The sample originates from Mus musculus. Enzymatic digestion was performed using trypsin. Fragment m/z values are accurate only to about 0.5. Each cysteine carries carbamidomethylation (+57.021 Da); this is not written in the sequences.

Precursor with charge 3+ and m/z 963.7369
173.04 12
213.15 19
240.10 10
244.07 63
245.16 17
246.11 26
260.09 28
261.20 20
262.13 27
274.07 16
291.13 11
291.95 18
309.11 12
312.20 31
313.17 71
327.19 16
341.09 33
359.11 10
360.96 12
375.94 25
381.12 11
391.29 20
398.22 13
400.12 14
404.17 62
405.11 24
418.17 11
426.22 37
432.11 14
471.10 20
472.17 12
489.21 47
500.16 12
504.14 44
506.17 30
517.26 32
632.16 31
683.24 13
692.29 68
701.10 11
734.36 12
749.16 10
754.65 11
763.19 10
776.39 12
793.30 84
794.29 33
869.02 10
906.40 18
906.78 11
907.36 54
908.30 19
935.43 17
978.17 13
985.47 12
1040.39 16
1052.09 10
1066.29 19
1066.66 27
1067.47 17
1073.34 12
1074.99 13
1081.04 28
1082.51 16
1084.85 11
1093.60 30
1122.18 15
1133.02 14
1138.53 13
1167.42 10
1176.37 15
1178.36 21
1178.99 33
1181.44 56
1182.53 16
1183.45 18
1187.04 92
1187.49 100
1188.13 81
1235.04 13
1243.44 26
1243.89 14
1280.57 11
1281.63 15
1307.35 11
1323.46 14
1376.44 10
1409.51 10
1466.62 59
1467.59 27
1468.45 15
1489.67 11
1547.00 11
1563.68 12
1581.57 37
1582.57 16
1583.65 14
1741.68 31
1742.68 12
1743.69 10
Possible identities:
#1 SGVCIPDQYKCN(+0.98)GEVDCITGEDESR 95%
Modified residues: deamidation on N12; Elemental formula: C115H181N33O48S3; Precursor error: -0.4 ppm; Matched intensity: 41%; Cleavages seen: 19 of 24; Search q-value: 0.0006
Matched peaks: 262.13 [y2]; 391.29 [y3]; 506.17 [y4]; 692.29 [y6]; 793.30 [y7]; 906.40 [y8]; 1066.29 [y9]; 1181.44 [y10]; 1280.57 [y11]; 1409.51 [y12]; 1466.62 [y13]; 1581.57 [y14]; 1741.68 [y15]; 935.43 [y16++]; 1081.04 [y18++]; 1138.53 [y19++]; 1187.04 [y20++]; 1243.44 [y21++]; 1323.46 [y22++]; 244.07 [b3]; 404.17 [b4]; 517.26 [b5]; 1183.45 [b21-H2O++]; 489.21 [y4-NH3 or a5]; 794.29 [y7 13C]; 1182.53 [y10 13C]; 1467.59 [y13 13C]; 1582.57 [y14 13C]; 1742.68 [y15 13C]